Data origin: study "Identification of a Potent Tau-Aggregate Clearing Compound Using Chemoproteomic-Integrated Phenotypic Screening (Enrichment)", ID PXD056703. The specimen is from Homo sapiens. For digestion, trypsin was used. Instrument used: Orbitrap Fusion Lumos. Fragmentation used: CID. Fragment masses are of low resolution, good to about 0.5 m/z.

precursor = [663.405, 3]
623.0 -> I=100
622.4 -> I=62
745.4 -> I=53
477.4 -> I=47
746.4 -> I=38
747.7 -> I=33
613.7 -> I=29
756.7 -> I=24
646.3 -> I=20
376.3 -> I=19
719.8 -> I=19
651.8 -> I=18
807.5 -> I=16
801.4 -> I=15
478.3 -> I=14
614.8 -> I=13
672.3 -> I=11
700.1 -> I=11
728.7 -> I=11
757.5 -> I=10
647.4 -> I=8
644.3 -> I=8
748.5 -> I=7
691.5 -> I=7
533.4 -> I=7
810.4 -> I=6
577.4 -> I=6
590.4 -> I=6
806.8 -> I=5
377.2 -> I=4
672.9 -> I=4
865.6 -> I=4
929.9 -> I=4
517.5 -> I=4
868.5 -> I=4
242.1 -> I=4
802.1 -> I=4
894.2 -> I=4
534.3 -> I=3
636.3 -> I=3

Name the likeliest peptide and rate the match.
1. GALQYLVPILTQTLTK[TMT6plex] [0.99]

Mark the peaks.
y1 = 376.3, y2 = 477.4, y3 = 590.4, y4 = 691.5, y7^2 = 517.5, y9^2 = 622.4, y10^2 = 672.3, y11^2 = 728.7, b3 = 242.1, b5 = 533.4, b6 = 646.3, b7 = 745.4, b13^2 = 700.1, b14^2 = 756.7, b14-H2O^2 = 747.7, y1 isotope = 377.2, b5 isotope = 534.3, b6 isotope = 647.4

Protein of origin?
Importin subunit beta-1 (KPNB1, Q14974), residues 317 to 332.